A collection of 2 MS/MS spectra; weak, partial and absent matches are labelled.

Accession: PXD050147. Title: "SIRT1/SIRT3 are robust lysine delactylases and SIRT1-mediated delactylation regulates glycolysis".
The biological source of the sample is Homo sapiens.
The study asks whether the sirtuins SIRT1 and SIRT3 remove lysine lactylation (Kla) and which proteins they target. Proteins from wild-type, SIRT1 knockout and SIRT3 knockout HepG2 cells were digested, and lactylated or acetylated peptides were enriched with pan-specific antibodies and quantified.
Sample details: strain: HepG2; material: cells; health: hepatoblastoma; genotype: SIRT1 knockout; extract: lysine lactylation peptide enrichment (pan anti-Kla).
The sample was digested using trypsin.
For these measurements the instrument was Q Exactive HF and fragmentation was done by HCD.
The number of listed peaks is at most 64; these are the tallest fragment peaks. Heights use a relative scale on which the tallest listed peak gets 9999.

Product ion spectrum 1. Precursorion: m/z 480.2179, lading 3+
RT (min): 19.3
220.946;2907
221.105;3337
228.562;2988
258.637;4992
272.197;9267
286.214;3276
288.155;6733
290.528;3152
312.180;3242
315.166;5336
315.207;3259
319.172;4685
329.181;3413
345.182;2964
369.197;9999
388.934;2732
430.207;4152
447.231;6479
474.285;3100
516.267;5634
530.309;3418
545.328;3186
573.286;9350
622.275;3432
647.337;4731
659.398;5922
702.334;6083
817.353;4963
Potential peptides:
1) SK[Lactyl]GNYDEGFGHR, high, 90%
PTMs: lactylation on K2; Chemical formula: C61H87N19O22; Matched intensity: 46%; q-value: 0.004; Stretches of unproven order: S1-K2, N4-Y5, H11-R12
Peak identities: 312.180: y2 | 369.197: y3 | 516.267: y4 | 258.637: y4++ | 573.286: y5 | 702.334: y6 | 817.353: y7 | 288.155: b2 | 345.182: b3 | 622.275: b5 | 221.105: b4-H2O++

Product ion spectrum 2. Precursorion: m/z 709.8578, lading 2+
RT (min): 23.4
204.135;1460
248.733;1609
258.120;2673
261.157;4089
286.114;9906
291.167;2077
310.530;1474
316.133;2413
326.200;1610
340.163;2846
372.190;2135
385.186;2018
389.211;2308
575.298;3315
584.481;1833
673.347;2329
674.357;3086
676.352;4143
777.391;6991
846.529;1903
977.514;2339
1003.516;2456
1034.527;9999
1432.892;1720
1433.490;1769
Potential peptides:
1) NGNVGK[Lactyl]TTWQNK, moderate, 75%
2) something else, very low, 25%
Peak identities: 261.157: y2 | 389.211: y3 | 575.298: y4 | 676.352: y5 | 777.391: y6 | 977.514: y7 | 1034.527: y8 | 286.114: b3 | 385.186: b4 | 372.190: b7++ | 258.120: a3